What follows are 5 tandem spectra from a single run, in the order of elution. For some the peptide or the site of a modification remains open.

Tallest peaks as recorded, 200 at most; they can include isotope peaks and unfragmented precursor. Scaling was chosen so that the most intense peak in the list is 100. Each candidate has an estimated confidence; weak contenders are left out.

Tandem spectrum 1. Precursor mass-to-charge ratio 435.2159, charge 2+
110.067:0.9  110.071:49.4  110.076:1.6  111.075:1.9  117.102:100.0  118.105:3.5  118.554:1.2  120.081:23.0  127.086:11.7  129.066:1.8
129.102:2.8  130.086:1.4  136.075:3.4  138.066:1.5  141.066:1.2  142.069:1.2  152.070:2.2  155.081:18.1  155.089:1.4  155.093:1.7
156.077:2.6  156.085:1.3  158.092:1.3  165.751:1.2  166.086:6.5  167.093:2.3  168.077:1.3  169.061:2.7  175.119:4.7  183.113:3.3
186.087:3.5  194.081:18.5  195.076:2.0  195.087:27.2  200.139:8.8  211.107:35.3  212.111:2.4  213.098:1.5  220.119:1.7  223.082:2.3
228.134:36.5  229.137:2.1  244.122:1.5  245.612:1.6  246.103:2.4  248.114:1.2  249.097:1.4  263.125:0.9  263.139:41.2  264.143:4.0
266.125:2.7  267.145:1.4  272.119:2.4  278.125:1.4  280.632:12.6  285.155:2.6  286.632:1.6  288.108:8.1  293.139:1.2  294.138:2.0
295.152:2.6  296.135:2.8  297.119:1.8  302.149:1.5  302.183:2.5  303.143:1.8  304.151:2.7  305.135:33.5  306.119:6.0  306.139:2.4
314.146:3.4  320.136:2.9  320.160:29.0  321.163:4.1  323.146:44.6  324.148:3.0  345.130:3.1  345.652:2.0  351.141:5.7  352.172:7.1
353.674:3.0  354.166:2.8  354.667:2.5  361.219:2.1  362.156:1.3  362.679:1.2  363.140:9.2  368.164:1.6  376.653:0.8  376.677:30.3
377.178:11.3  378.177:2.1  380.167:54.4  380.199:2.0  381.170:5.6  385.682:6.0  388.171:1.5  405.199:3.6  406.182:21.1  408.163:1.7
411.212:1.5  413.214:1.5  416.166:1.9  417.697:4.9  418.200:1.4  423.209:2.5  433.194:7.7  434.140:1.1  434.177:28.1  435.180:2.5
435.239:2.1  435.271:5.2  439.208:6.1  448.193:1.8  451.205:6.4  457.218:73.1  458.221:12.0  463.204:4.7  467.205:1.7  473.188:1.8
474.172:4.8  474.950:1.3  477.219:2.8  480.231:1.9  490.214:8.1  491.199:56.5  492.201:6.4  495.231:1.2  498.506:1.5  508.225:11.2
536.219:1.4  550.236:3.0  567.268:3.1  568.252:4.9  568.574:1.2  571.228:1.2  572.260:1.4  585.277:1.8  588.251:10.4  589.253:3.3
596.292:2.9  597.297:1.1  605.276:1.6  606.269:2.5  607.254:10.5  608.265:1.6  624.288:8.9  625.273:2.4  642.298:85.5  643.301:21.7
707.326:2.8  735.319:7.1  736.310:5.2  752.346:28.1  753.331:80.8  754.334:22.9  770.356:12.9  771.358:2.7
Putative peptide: VQGQHGPF
Conf.: 99%
Mods: none
Elemental formula: C39H56N12O11
Precursor error: -2.2 ppm
Explained intensity: 55%
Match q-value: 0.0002
Precursor neutral mass: 868.417 Da
Specificity: one end was not made by the enzyme
Annotated peaks:
ion	m/z
Imm-H	110.071
Imm-H iso1	111.075
Imm-F	120.081
internal GP-CO	127.086
internal GP	155.081
internal QG-CO	158.092
y_1	166.086
internal HG-CO	167.093
internal QG	186.087
internal HG	195.087
a_2	200.139
b_2-NH3	211.107
b_2-NH3 iso1	212.111
b_2	228.134
b_2 iso1	229.137
y_2	263.139
y_2 iso1	264.143
internal QH	266.125
b_3-H2O	267.145
b_3	285.155
y_5²⁺	293.139
y_3-H2O	302.149
b_6²⁺	304.151
internal QGQ	314.146
y_3	320.160
y_3 iso1	321.163
internal GQH	323.146
internal GQH iso1	324.148
internal GQHG	380.167
internal GQHG iso1	381.170
y_7²⁺	385.682
b_4	413.214
y_4-H2O	439.208
internal QGQH	451.205
y_4	457.218
y_4 iso1	458.221
y_5-NH3	568.252
y_5	585.277
y_6-NH3	625.273
y_6	642.298
y_6 iso1	643.301
y_7-NH3	753.331
y_7-NH3 iso1	754.334
y_7	770.356
y_7 iso1	771.358

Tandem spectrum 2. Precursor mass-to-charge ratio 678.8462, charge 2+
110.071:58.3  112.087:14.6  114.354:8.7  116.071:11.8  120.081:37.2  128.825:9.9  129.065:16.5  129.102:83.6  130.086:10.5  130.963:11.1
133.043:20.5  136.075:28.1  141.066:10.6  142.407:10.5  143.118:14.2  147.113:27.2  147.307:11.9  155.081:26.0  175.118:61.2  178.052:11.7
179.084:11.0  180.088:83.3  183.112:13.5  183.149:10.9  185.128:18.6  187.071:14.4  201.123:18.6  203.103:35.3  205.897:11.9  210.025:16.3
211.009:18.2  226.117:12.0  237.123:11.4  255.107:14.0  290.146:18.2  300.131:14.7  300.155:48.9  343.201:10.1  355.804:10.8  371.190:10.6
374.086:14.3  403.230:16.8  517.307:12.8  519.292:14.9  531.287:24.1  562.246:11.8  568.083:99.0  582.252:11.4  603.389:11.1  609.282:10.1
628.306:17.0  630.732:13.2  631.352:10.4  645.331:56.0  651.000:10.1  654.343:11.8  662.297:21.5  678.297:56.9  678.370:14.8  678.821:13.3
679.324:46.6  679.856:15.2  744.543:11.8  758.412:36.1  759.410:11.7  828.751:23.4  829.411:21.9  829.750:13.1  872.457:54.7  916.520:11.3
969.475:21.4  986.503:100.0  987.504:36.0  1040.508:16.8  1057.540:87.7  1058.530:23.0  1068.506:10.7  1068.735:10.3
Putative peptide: ADIANNLNQLDR
Conf.: 99%
Mods: none
Elemental formula: C55H93N19O21
Precursor error: -1.1 ppm
Explained intensity: 36%
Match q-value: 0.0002
Precursor neutral mass: 1355.678 Da
Specificity: one end was not made by the enzyme
Annotated peaks:
ion	m/z
Imm-R-NH3	112.087
y_1	175.118
b_2	187.071
y_2	290.146
internal ANN	300.131
b_3	300.155
b_4	371.190
y_3	403.230
y_4	531.287
b_6-NH3	582.252
y_5-NH3	628.306
y_5	645.331
y_6	758.412
y_6 iso1	759.410
y_7	872.457
y_8-NH3	969.475
y_8	986.503
y_8 iso1	987.504
y_9-NH3	1040.508
y_9	1057.540

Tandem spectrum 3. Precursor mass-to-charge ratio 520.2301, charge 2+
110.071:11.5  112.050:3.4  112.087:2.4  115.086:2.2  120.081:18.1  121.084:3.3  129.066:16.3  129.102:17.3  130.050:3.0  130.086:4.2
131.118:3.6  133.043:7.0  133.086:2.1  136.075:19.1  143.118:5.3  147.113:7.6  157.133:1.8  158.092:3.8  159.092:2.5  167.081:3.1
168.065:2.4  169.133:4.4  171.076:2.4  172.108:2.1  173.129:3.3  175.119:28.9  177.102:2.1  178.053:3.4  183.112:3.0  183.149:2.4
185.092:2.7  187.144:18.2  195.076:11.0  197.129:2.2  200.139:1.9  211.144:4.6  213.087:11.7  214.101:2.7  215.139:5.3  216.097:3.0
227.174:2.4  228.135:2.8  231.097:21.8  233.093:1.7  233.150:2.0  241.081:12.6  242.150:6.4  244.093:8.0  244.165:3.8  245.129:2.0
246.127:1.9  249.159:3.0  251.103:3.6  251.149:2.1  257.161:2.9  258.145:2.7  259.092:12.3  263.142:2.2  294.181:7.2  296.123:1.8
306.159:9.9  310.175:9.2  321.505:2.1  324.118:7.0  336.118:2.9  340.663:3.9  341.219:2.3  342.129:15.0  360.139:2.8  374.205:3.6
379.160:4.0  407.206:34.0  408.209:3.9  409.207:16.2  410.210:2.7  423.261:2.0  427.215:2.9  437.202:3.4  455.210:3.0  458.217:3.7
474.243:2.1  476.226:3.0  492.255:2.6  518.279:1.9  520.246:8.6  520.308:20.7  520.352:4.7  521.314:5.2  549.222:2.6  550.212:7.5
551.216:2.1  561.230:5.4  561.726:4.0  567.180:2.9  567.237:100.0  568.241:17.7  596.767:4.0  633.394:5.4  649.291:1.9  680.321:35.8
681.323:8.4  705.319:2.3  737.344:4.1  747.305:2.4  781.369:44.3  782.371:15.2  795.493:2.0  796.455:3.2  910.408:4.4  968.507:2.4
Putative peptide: EETLC[Carbamidomethyl]TMR
Conf.: 99%
Mods: carbamidomethylation on C5
Elemental formula: C40H70N12O16S2
Precursor error: -1.7 ppm
Explained intensity: 52%
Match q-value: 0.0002
Precursor neutral mass: 1038.446 Da
Specificity: one end was not made by the enzyme
Annotated peaks:
ion	m/z
Imm-R-NH3	112.087
Imm-C(cam)	133.043
y_1-NH3	158.092
y_1	175.119
internal TL-CO	187.144
internal TL-H2O	197.129
internal TL	215.139
a_2	231.097
b_2-H2O	241.081
b_2	259.092
y_2	306.159
y_5²⁺	340.663
b_3-H2O	342.129
b_3	360.139
y_3	407.206
y_3 iso1	408.209
b_4-H2O	455.210
y_4-H2O	549.222
y_4-NH3	550.212
y_4-NH3 iso1	551.216
y_4	567.237
y_4 iso1	568.241
y_5	680.321
y_5 iso1	681.323
y_6	781.369
y_6 iso1	782.371
y_7	910.408

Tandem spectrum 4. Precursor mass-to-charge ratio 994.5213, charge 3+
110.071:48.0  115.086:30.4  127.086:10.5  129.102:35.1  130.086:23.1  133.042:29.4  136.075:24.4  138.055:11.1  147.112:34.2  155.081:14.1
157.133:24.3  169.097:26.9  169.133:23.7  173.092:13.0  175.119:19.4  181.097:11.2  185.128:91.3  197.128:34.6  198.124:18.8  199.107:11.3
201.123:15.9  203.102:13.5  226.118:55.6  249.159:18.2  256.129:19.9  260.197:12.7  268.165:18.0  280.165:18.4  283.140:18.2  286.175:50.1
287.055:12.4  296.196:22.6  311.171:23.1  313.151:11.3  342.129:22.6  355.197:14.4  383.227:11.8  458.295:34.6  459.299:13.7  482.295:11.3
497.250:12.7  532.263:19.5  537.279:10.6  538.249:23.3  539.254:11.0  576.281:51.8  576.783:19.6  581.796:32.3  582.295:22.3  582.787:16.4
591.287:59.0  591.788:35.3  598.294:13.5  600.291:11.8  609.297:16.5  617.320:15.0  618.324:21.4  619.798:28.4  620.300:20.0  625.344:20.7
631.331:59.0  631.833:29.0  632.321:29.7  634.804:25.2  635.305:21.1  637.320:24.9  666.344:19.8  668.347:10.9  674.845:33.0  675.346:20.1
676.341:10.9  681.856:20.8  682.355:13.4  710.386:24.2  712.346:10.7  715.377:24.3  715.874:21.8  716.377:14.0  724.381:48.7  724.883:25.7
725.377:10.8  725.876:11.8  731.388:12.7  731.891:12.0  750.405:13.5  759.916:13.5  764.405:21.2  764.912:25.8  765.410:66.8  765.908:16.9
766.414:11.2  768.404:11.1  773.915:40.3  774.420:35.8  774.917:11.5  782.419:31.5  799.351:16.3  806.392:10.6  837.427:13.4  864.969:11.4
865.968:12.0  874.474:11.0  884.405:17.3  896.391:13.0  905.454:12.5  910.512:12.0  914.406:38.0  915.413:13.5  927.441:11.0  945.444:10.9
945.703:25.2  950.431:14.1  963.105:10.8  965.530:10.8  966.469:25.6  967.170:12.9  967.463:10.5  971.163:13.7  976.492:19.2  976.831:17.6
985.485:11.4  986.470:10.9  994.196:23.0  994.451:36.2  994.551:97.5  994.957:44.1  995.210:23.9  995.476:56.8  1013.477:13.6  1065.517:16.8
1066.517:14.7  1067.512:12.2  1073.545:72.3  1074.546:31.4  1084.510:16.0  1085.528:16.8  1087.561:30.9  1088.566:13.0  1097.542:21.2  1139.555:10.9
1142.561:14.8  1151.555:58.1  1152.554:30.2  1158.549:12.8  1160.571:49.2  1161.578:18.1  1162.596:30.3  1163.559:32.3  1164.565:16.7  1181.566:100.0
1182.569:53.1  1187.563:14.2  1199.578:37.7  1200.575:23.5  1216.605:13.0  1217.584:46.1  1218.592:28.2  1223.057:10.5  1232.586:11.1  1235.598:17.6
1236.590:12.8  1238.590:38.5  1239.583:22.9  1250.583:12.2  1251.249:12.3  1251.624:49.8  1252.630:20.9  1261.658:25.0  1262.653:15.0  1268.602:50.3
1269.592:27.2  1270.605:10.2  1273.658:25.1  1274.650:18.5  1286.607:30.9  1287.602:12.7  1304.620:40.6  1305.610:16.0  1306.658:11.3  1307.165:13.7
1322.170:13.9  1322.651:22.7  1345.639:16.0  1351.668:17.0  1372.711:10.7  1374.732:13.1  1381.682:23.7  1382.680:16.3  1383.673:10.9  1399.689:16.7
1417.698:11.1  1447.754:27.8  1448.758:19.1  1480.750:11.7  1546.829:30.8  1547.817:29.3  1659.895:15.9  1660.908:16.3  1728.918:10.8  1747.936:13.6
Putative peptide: not identified
Precursor neutral mass: 2980.542 Da

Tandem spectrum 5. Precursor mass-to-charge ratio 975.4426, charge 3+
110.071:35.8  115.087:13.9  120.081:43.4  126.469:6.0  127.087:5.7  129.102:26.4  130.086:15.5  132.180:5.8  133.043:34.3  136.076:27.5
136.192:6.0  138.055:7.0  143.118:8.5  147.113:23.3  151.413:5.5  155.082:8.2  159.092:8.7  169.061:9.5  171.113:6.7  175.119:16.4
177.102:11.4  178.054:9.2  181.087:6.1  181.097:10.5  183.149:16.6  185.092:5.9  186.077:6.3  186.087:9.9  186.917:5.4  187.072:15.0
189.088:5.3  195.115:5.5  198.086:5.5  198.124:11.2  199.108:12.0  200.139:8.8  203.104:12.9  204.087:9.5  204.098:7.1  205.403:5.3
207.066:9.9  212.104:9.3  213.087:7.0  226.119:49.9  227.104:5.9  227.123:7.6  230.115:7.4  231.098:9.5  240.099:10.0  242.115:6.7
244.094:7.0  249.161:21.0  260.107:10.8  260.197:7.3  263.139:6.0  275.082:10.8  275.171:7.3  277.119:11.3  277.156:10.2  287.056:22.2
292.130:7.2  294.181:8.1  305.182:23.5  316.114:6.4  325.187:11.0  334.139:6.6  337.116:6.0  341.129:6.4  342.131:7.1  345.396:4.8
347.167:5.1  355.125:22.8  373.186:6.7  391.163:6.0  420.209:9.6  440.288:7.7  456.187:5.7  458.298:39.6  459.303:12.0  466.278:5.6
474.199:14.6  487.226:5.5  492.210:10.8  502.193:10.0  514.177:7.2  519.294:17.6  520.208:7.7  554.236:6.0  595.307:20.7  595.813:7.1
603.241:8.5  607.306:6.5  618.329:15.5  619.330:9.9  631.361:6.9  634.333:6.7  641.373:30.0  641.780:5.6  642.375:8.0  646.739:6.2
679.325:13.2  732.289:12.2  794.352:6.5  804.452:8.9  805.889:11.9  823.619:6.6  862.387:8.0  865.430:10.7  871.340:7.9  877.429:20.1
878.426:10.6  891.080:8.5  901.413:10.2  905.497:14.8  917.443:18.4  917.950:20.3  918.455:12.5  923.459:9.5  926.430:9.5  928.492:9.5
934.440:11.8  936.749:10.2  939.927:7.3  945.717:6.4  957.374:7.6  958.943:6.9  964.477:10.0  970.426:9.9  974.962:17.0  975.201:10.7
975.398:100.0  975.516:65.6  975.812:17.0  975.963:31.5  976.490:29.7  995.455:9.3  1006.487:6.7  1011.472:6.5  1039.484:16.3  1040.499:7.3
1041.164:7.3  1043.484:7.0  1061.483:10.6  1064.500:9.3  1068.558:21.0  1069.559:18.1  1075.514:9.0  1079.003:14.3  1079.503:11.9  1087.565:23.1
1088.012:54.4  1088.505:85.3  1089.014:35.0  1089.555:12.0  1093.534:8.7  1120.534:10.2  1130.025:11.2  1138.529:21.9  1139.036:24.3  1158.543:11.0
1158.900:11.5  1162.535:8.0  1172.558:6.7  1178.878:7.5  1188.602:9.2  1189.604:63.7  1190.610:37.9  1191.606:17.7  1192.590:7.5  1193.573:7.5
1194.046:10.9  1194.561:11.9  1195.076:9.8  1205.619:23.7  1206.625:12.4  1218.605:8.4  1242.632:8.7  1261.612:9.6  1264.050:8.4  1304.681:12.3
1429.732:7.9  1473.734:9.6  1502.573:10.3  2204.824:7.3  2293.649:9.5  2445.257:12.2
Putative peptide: EGEGFETPEN[Deamidated]GDEVEVHYTGTLLDGTK
Conf.: 90%
Mods: deamidation on N10
Elemental formula: C125H186N30O51
Precursor error: +6.0 ppm
Explained intensity: 31%
Precursor neutral mass: 2923.306 Da
Annotated peaks:
ion	m/z
Imm-H	110.071
Imm-F	120.081
y_1-H2O	129.102
y_1-NH3	130.086
Imm-Y	136.076
y_1	147.113
b_2-H2O	169.061
b_2	187.072
internal GEG	244.094
y_3	305.182
b_3	316.114
internal EGF	334.139
internal PEN[Deamidated]	342.131
b_4-H2O	355.125
internal GEGF	391.163
y_4	420.209
a_5	492.210
b_5-H2O	502.193
internal PEN[Deamidated]GD	514.177
b_5	520.208
b_7-H2O	732.289
y_8	804.452
y_9	905.497
y_17²⁺	917.443
y_17²⁺ iso1	917.950
y_17²⁺ iso2	918.455
y_19²⁺	1039.484
y_10	1068.558
y_10 iso1	1069.559
y_20-H2O²⁺	1079.003
y_20-H2O²⁺ iso1	1079.503
y_20²⁺	1088.012
y_20²⁺ iso1	1088.505
y_20²⁺ iso2	1089.014
y_21-NH3²⁺	1130.025
y_21²⁺	1138.529
y_21²⁺ iso1	1139.036
y_11-NH3	1188.602
y_22-H2O²⁺	1194.046
y_11	1205.619
y_11 iso1	1206.625
y_12	1304.681

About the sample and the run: Recorded for this sample: organism: Brassica napus; material: rapeseed protein isolate; extract: alkaline extraction, acid precipitation, soluble at pH 7.2, ultrafiltration 3 kDa. Digestion enzyme: trypsin. Acquisition: HCD on Orbitrap Exploris 480.